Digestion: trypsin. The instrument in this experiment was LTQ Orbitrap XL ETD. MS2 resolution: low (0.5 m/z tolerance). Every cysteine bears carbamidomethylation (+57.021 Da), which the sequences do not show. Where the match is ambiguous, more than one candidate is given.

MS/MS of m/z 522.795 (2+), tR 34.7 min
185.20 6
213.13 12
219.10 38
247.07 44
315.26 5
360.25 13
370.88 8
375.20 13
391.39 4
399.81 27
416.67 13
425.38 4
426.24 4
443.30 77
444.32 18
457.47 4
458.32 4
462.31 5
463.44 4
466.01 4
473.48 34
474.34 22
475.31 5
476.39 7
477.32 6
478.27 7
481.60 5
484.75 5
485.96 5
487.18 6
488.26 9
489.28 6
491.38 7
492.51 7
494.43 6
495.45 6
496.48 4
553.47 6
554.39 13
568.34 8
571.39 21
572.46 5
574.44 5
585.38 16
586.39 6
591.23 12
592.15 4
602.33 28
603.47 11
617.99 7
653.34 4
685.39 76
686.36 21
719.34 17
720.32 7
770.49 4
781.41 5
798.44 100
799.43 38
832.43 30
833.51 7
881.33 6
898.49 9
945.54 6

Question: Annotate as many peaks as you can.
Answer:
| m/z | ion |
|---|---|
| 443.30 | y4 |
| 571.39 | y5 +Q |
| 685.39 | y6 +N |
| 798.44 | y7 +L |
| 399.81 | y7^2+ |
| 945.54 | y8 +F |
| 473.48 | y8^2+ |
| 247.07 | b2 +VF |
| 360.25 | b3 +L |
| 474.34 | b4 +N |
| 602.33 | b5 +Q |
| 770.49 | b7 +PA |
| 898.49 | b8 +Q |
| 554.39 | y5-17 |
| 781.41 | y7-17 |
| 585.38 | b5-17 |
| 219.10 | a2 |
| 444.32 | y4 isotope |
| 475.31 | b4 isotope |
| 572.46 | y5 isotope |
| 586.39 | b5-17 isotope |
| 603.47 | b5 isotope |
| 686.36 | y6 isotope |
| 799.43 | y7 isotope |

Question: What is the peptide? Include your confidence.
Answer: {"VFLNQPAQK": 0.99}